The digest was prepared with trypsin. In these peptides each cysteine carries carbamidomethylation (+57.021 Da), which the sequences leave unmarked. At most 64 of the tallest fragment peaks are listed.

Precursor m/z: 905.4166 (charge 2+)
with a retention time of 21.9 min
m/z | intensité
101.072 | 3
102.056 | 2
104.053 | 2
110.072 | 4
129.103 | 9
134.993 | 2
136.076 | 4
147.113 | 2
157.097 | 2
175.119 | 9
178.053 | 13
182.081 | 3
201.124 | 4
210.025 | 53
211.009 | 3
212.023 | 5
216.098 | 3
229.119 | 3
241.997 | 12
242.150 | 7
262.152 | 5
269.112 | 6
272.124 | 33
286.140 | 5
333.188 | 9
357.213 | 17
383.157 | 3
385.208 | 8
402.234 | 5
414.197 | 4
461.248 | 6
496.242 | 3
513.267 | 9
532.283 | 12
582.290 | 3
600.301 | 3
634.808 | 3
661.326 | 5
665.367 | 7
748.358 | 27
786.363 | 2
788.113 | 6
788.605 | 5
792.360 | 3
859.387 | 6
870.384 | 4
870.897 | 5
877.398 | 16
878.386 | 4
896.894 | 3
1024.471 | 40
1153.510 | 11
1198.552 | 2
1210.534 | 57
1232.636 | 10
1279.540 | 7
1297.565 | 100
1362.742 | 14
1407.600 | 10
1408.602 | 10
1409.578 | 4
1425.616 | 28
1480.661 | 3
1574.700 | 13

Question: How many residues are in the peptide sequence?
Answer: Length: 17 residues.

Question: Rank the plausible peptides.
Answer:
#1 VGDLQSGEFESEAQASR [secure]

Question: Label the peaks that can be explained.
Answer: 101.072 Imm-Q; 102.056 Imm-E; 129.103 a2; 157.097 b2; 175.119 y1; 201.124 internal DL-CO; 216.098 internal QS; 229.119 internal DL; 242.150 internal LQ; 262.152 y2; 272.124 b3; 286.140 internal GDL; 333.188 y3; 357.213 a4; 385.208 b4; 414.197 internal GDLQ; 461.248 y4; 496.242 b5-NH3; 513.267 b5; 532.283 y5; 582.290 b6-H2O; 600.301 b6; 661.326 y6; 748.358 y7; 786.363 b8; 859.387 y8-H2O; 877.398 y8; 896.894 p-NH3++; 1024.471 y9; 1153.510 y10; 1210.534 y11; 1297.565 y12; 1408.602 y13-NH3; 1425.616 y13

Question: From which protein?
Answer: LIM domain containing protein (ACA1_125280, L8GNN8), residues 132 to 148 (shared; other genes: 1).

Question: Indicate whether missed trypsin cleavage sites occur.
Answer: No.

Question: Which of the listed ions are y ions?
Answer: y1, y2, y3, y4, y5, y6, y7, y8, y9, y10, y11, y12 and y13.